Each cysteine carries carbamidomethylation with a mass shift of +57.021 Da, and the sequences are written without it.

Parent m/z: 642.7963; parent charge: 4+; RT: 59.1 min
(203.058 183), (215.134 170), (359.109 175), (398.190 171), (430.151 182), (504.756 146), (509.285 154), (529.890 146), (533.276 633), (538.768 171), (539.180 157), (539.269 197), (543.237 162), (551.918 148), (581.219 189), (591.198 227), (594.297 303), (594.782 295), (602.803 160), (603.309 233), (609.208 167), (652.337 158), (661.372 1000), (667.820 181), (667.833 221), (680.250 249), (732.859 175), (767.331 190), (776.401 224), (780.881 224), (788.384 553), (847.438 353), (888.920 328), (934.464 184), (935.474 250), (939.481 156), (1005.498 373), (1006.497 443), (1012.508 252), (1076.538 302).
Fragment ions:
* 661.372 = y5
* 533.276 = y4
* 788.384 = y14^2+
* 1006.497 = y9 13C
* 1005.498 = y9
* 847.438 = y7
* 594.297 = y11-17^2+
* 1076.538 = y10
* 680.250 = b7
* 603.309 = y11^2+ 13C
* 591.198 = b6-18
* 776.401 = y6
* 539.269 = y10^2+ 13C
* 581.219 = a6
* 934.464 = y8
* 538.768 = y10^2+
* 609.208 = b6
* 602.803 = y11^2+
Proposed peptide: YSN[Deamidated]DGAALAELEEQAASADKPNFR
Assignment confidence: 80%
Precursor neutral mass: 2567.156 Da

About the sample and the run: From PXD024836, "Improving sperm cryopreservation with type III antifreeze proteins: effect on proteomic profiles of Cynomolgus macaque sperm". Sample details: organism: Macaca fascicularis; material: sperm. Protease for the digest: trypsin. The data come from timsTOF Pro.